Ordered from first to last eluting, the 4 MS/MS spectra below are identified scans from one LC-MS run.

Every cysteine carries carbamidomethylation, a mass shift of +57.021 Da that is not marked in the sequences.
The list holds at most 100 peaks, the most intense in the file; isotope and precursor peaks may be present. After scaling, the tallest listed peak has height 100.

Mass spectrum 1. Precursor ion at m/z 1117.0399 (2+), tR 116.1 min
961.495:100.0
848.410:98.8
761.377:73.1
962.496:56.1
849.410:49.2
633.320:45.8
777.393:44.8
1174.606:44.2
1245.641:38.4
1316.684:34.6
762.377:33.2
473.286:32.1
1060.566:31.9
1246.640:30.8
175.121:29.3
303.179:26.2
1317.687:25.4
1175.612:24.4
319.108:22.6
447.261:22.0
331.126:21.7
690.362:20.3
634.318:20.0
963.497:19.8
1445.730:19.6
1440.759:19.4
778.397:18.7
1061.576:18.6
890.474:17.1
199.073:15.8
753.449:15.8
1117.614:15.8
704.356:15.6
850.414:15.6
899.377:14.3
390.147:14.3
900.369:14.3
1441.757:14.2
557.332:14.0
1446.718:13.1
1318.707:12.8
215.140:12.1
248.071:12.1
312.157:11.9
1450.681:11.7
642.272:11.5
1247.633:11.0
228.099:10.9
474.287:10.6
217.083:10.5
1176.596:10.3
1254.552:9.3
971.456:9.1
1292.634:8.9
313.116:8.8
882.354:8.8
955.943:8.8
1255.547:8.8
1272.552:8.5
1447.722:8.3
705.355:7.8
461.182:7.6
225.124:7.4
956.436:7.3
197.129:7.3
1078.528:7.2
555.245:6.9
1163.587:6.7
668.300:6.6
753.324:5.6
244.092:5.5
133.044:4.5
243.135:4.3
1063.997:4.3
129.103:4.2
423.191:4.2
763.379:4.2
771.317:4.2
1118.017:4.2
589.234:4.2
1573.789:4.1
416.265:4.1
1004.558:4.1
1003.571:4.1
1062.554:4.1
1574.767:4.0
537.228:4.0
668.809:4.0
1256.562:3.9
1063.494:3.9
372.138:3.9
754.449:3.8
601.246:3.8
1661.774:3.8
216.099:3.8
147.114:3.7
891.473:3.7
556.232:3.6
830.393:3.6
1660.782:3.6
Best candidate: ELSENSQQ[Deamidated]AANVLSGACGLQR (98%)
Modifications: deamidation on Q8; Elemental formula: C89H149N29O36S; Backbone bonds with an ion: 16 of 20
Explained peaks:
* 175.12 = y1
* 303.18 = y2
* 416.27 = y3
* 473.29 = y4
* 633.32 = y5
* 704.36 = y6
* 761.38 = y7
* 848.41 = y8
* 961.50 = y9
* 1060.57 = y10
* 1174.61 = y11
* 1245.64 = y12
* 1316.68 = y13
* 1445.73 = y14
* 1573.79 = y15
* 243.14 = b2
* 830.39 = y8-H2O
* 225.12 = b2-H2O
* 312.16 = b3-H2O
* 555.25 = b5-H2O
* 556.23 = b5-NH3
* 642.27 = b6-H2O
* 771.32 = b7-NH3
* 899.38 = b8-H2O
* 900.37 = b8-NH3
* 1254.55 = b12-H2O
* 215.14 = a2
* 199.07 = internal-SE-H2O
* 216.10 = internal-SQ
* 217.08 = internal-SE
* 313.12 = internal-SEN-H2O
* 331.13 = internal-SEN
* 133.04 = immonium C(cam)
* 474.29 = y4 iso1
* 634.32 = y5 iso1
* 705.36 = y6 iso1
* 762.38 = y7 iso1
* 763.38 = y7 iso2
* 849.41 = y8 iso1
* 850.41 = y8 iso2
* 962.50 = y9 iso1
* 963.50 = y9 iso2
* 1061.58 = y10 iso1
* 1175.61 = y11 iso1
* 1246.64 = y12 iso1
* 1247.63 = y12 iso2
* 1255.55 = b12-H2O iso1
* 1317.69 = y13 iso1

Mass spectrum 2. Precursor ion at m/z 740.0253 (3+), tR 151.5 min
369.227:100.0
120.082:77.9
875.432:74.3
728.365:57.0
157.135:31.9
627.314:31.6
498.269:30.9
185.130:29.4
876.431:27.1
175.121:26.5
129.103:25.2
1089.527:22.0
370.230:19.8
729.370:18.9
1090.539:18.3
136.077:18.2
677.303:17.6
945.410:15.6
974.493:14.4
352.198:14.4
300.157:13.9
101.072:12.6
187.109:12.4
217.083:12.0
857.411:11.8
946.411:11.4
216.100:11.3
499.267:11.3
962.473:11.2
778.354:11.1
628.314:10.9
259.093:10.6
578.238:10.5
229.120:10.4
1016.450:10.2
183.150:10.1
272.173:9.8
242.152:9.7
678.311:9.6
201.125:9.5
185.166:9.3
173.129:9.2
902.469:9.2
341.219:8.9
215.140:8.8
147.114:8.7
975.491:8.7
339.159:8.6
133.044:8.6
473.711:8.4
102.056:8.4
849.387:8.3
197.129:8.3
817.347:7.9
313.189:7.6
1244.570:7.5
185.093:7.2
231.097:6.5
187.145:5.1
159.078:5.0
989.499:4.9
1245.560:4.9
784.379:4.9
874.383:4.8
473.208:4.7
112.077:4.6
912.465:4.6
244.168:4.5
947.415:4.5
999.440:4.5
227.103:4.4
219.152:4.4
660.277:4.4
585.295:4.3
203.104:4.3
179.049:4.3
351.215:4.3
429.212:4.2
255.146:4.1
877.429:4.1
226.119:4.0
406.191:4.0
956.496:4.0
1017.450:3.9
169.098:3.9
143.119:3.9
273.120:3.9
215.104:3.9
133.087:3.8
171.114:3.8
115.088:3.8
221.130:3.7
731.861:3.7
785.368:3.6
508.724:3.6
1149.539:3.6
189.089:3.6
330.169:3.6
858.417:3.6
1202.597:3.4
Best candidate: ALQSGQ[Deamidated]CAGAALDVFTEEPPR (98%)
Modifications: deamidation on Q6; Elemental formula: C94H148N26O34S; Backbone bonds with an ion: 15 of 20
Explained peaks:
* 175.12 = y1
* 272.17 = y2
* 369.23 = y3
* 498.27 = y4
* 627.31 = y5
* 728.37 = y6
* 875.43 = y7
* 974.49 = y8
* 1089.53 = y9
* 1202.60 = y10
* 185.13 = b2
* 313.19 = b3
* 817.35 = b8
* 874.38 = b9
* 945.41 = b10
* 1016.45 = b11
* 1244.57 = b13
* 255.15 = y2-NH3
* 351.22 = y3-H2O
* 352.20 = y3-NH3
* 857.41 = y7-H2O
* 429.21 = y7-H2O^2+
* 956.50 = y8-H2O
* 999.44 = b11-NH3
* 157.14 = a2
* 187.11 = internal-DV-CO
* 201.13 = internal-LD-CO
* 203.10 = internal-TE-CO
* 215.10 = internal-DV
* 216.10 = internal-QS
* 227.10 = internal-EP
* 229.12 = internal-LD
* 231.10 = internal-TE
* 242.15 = internal-LQ
* 259.09 = internal-EE
* 273.12 = internal-QSG
* 300.16 = internal-ALD
* 101.07 = immonium Q
* 102.06 = immonium E
* 120.08 = immonium F
* 133.04 = immonium C(cam)
* 370.23 = y3 iso1
* 628.31 = y5 iso1
* 729.37 = y6 iso1
* 858.42 = y7-H2O iso1
* 876.43 = y7 iso1
* 877.43 = y7 iso2
* 946.41 = b10 iso1
* 947.42 = b10 iso2
* 975.49 = y8 iso1
* 1017.45 = b11 iso1
* 1090.54 = y9 iso1

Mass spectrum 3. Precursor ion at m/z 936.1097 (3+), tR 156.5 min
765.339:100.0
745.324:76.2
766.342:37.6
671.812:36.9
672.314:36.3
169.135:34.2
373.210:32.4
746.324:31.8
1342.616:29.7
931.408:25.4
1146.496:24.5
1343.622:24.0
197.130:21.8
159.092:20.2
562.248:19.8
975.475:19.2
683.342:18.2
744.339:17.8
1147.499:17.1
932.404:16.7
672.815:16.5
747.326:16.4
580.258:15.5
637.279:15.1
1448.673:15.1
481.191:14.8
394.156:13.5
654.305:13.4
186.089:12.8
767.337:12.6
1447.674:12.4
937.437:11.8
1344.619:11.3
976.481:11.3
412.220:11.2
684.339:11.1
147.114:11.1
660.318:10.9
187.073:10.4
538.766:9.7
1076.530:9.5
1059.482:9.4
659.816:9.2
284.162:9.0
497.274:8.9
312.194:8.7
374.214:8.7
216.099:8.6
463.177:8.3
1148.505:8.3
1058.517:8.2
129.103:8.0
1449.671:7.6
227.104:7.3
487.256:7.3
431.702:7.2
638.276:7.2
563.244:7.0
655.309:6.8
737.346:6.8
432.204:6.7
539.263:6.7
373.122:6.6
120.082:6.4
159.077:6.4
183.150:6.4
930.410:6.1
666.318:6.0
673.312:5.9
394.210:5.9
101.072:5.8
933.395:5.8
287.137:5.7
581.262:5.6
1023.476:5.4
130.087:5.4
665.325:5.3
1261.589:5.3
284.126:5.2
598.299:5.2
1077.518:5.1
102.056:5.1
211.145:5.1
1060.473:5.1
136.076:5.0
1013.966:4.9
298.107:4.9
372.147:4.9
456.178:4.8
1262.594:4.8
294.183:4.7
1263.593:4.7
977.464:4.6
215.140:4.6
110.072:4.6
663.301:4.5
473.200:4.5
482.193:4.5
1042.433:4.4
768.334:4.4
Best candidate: CLHSVGQPLTGQGEPVSQWPCN[Deamidated]PEK (85%)
Modifications: deamidation on N22; Elemental formula: C120H184N34O40S2; Backbone bonds with an ion: 7 of 24
Explained peaks:
* 147.11 = y1
* 373.21 = y3
* 745.32 = y6
* 931.41 = y7
* 1146.50 = y9
* 1342.62 = y11
* 671.81 = y11^2+
* 654.31 = b6
* 129.10 = y1-H2O
* 130.09 = y1-NH3
* 1042.43 = y8-NH3
* 663.30 = y11-NH3^2+
* 765.34 = b7-NH3
* 431.70 = b8-NH3^2+
* 975.48 = b9-NH3
* 1076.53 = b10-NH3
* 538.77 = b10-NH3^2+
* 659.82 = b13-NH3^2+
* 1447.67 = b14-NH3
* 159.08 = internal-TG
* 169.14 = internal-PV-CO
* 183.15 = internal-PL-CO
* 186.09 = internal-GQ
* 187.07 = internal-GE
* 197.13 = internal-PV
* 211.15 = internal-PL
* 215.14 = internal-LT
* 216.10 = internal-SQ
* 227.10 = internal-EP
* 284.13 = internal-GEP
* 284.16 = internal-PVS
* 287.14 = internal-TGQ
* 294.18 = internal-PLT-H2O
* 312.19 = internal-PLT
* 373.12 = internal-PCN[Deamidated]
* 412.22 = internal-PVSQ
* 497.27 = internal-PLTGQ
* 598.30 = internal-PVSQW
* 101.07 = immonium Q
* 102.06 = immonium E
* 110.07 = immonium H
* 159.09 = immonium W
* 374.21 = y3 iso1
* 432.20 = b8-NH3^2+ iso1
* 539.26 = b10-NH3^2+ iso1
* 655.31 = b6 iso1
* 660.32 = b13-NH3^2+ iso1
* 672.31 = y11^2+ iso1
* 672.82 = y11^2+ iso2
* 673.31 = y11^2+ iso3
* 746.32 = y6 iso1
* 747.33 = y6 iso2
* 766.34 = b7-NH3 iso1
* 932.40 = y7 iso1
* 976.48 = b9-NH3 iso1
* 1147.50 = y9 iso1
* 1148.51 = y9 iso2
* 1343.62 = y11 iso1
* 1344.62 = y11 iso2
* 1448.67 = b14-NH3 iso1
* 1449.67 = b14-NH3 iso2

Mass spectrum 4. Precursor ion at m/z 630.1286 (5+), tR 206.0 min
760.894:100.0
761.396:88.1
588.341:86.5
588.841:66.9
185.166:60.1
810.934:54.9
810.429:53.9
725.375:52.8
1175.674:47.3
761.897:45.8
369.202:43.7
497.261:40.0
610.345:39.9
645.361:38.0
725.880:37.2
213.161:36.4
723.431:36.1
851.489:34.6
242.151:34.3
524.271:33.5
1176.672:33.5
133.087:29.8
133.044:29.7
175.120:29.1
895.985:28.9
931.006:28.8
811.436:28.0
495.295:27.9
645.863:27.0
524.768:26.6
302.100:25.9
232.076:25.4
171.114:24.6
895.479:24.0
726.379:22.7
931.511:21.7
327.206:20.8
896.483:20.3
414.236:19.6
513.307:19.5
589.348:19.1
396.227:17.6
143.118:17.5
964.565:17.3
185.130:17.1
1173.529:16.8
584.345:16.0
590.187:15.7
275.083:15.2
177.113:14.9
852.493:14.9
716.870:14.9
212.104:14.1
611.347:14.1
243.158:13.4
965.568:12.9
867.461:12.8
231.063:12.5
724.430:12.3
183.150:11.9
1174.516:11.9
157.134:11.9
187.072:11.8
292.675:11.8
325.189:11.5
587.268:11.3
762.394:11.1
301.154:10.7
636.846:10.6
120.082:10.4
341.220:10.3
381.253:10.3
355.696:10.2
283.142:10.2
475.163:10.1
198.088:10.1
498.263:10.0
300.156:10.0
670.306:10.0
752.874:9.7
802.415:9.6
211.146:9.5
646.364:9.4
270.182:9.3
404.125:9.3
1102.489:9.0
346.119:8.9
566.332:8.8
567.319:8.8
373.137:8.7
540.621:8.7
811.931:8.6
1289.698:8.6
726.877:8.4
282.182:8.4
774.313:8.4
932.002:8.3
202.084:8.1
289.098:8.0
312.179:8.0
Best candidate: LVNSVAGCADDALAGLVACNPNLQLLQGHR (99%)
Modifications: only the fixed ones; Elemental formula: C132H220N42O43S2; Backbone bonds with an ion: 22 of 29
Explained peaks:
* 175.12 = y1
* 312.18 = y2
* 369.20 = y3
* 497.26 = y4
* 610.35 = y5
* 723.43 = y6
* 851.49 = y7
* 964.57 = y8
* 1175.67 = y10
* 588.34 = y10^2+
* 1289.70 = y11
* 645.36 = y11^2+
* 725.38 = y12^2+
* 760.89 = y13^2+
* 810.43 = y14^2+
* 540.62 = y14^3+
* 895.48 = y16^2+
* 931.01 = y17^2+
* 213.16 = b2
* 327.21 = b3
* 414.24 = b4
* 513.31 = b5
* 584.35 = b6
* 1102.49 = b11
* 1173.53 = b12
* 636.85 = y11-NH3^2+
* 716.87 = y12-NH3^2+
* 396.23 = b4-H2O
* 495.30 = b5-H2O
* 566.33 = b6-H2O
* 567.32 = b6-NH3
* 185.17 = a2
* 143.12 = internal-VA-CO
* 157.13 = internal-AL-CO
* 171.11 = internal-VA
* 185.13 = internal-AL
* 187.07 = internal-AD
* 202.08 = internal-NS
* 212.10 = internal-NP
* 231.06 = internal-DD
* 232.08 = internal-CA
* 242.15 = internal-LQ
* 270.18 = internal-GLV
* 275.08 = internal-CN
* 283.14 = internal-VNS-H2O
* 289.10 = internal-AGC
* 300.16 = internal-DAL
* 301.15 = internal-VNS
* 302.10 = internal-ADD
* 325.19 = internal-PNL
* 341.22 = internal-AGLV
* 346.12 = internal-ACN
* 373.14 = internal-ADDA
* 404.13 = internal-GCAD
* 133.04 = immonium C(cam)
* 498.26 = y4 iso1
* 588.84 = y10^2+ iso1
* 589.35 = y10^2+ iso2
* 611.35 = y5 iso1
* 645.86 = y11^2+ iso1
* 646.36 = y11^2+ iso2
* 724.43 = y6 iso1
* 725.88 = y12^2+ iso1
* 726.38 = y12^2+ iso2
* 726.88 = y12^2+ iso3
* 761.40 = y13^2+ iso1
* 761.90 = y13^2+ iso2
* 762.39 = y13^2+ iso3
* 810.93 = y14^2+ iso1
* 811.44 = y14^2+ iso2
* 811.93 = y14^2+ iso3
* 852.49 = y7 iso1
* 895.99 = y16^2+ iso1
* 896.48 = y16^2+ iso2
* 931.51 = y17^2+ iso1
* 965.57 = y8 iso1
* 1176.67 = y10 iso1

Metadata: organism=Homo sapiens. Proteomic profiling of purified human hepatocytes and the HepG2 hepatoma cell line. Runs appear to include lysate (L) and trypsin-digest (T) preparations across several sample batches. Sample conditions: method: Q Exactive, LC-MS/MS. Cleaved with trypsin. These are HCD spectra.